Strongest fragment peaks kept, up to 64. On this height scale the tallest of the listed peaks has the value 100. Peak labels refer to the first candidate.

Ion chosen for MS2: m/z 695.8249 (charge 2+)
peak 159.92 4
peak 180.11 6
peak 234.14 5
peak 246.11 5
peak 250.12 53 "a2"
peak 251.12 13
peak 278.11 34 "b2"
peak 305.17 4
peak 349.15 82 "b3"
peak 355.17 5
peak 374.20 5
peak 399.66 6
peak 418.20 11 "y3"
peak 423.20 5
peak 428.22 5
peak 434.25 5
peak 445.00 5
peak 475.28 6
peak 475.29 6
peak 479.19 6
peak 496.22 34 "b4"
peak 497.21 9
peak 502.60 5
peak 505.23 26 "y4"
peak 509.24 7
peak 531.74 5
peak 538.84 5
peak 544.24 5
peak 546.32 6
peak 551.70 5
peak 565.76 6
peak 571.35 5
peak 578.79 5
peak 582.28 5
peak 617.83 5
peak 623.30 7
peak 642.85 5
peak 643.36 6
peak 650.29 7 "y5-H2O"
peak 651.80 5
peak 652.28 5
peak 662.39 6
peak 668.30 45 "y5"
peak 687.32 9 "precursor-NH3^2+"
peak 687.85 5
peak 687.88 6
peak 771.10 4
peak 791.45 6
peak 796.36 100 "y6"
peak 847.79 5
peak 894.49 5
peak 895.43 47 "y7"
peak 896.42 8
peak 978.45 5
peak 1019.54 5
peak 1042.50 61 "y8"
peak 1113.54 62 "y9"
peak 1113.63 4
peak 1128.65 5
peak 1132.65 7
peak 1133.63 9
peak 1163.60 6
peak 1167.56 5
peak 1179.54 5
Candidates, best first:
1. [Carbamidomethyl]-GYAFVQYSNER: 0.70
Measured neutral mass: 1389.635 Da

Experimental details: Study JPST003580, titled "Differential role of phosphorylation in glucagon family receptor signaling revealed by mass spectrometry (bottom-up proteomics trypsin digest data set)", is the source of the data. The specimen is from Homo sapiens. Recorded for this sample: strain: FreeStyle 293-F; material: cells; treatment: biotinylated GCGR agonist; dose: 1 µM; time: 10 min. The sample was digested using trypsin.